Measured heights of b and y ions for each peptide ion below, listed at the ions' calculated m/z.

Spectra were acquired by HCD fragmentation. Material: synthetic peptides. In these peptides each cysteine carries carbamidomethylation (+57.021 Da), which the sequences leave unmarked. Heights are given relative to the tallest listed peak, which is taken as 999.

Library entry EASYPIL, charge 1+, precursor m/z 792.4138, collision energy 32
201.087 60 b2
245.186 90 y2
288.119 180 b3
342.239 999 y3
505.302 90 y4
548.235 30 b5

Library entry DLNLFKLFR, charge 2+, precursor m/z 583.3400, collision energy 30
175.119 190 y1
229.118 999 b2
322.187 370 y2
355.721 10 y5++
412.263 60 y6++
435.271 360 y3
469.285 599 y7++
525.827 20 y8++
710.435 20 y5
731.409 60 b6
844.493 40 b7
937.562 869 y7
991.561 20 b8

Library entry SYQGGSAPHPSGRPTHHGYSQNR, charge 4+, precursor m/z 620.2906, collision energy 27
251.103 130 b2
379.161 40 b3
431.202 20 y7++
531.926 30 y14+++
598.781 30 y10++
609.963 90 y16+++
633.642 20 y17+++
662.653 30 y18+++
681.660 110 y19+++
700.667 999 y20+++
724.337 20 y6
743.353 559 y21+++
797.385 140 y14++
914.441 50 y16++

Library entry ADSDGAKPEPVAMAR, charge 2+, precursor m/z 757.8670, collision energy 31
175.119 50 y1
187.071 20 b2
246.156 10 y2
274.103 20 b3
377.197 10 y3
389.130 20 b4
446.152 60 b5
448.234 10 y4
499.776 100 y9++
517.189 70 b6
563.805 100 y11++
621.319 30 y12++
644.355 170 y6
664.835 150 y13++
722.348 20 y14++
773.397 30 y7
870.450 999 y8
998.545 110 y9
1069.582 20 y10
1126.604 20 y11